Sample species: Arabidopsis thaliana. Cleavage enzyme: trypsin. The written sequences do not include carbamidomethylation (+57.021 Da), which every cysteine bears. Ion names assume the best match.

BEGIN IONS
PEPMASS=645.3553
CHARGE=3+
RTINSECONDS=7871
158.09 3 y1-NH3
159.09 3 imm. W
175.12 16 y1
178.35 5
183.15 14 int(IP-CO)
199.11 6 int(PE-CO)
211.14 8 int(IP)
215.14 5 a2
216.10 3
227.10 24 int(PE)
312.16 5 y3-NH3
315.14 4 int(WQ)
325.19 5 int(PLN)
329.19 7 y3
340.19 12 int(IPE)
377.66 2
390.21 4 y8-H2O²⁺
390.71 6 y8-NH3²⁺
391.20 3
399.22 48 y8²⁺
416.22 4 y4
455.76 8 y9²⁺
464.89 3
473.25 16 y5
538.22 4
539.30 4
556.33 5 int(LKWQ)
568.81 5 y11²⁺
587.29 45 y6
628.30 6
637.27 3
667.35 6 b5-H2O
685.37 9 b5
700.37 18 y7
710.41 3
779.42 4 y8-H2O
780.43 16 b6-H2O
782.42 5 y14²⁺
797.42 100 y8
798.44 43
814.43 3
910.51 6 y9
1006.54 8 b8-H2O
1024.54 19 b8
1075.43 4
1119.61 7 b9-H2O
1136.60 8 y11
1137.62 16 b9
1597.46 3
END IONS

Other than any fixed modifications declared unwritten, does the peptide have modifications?
Modifications to report: none.

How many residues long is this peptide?
A total of 17 residues.

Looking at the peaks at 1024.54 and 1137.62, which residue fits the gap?
The residue mass of leucine or isoleucine (L/I) is 113.08, which matches the gap of 113.08.

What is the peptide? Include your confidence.
ELKWQIPEIPLNGSPGR
Probability: 99%

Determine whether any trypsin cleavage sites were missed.
1 left uncut: after K3.